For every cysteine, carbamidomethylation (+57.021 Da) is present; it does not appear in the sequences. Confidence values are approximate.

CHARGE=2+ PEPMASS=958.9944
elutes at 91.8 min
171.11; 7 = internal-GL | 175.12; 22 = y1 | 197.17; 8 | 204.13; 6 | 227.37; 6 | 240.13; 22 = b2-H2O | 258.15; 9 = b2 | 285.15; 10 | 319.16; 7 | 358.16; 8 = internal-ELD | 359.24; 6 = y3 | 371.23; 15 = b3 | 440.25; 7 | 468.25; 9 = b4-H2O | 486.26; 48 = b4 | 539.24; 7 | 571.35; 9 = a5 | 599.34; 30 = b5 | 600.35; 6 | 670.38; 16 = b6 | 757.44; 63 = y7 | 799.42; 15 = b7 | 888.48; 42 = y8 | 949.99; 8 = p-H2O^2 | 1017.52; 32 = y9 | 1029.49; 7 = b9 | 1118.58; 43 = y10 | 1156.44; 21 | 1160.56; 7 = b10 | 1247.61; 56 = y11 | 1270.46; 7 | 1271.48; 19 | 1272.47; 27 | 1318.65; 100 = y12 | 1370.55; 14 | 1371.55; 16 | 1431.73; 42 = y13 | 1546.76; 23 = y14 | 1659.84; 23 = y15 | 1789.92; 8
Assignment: KELDIAETEMPGLMALR
Probability correct: 99%
Error: -0.2 ppm | Backbone bonds with an ion: 11 of 16 | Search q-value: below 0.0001 | Protein's organism: Paracoccus denitrificans

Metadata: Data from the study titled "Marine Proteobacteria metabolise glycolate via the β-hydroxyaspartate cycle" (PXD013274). This one is from Paracoccus denitrificans PD1222. Conditions of this sample: strain: PD1222; material: cells; time: mid-exponential phase; extract: SDS lysate, tryptic peptides (SP3). Enzyme used for proteolysis: trypsin. The mass spectrometer was Q Exactive.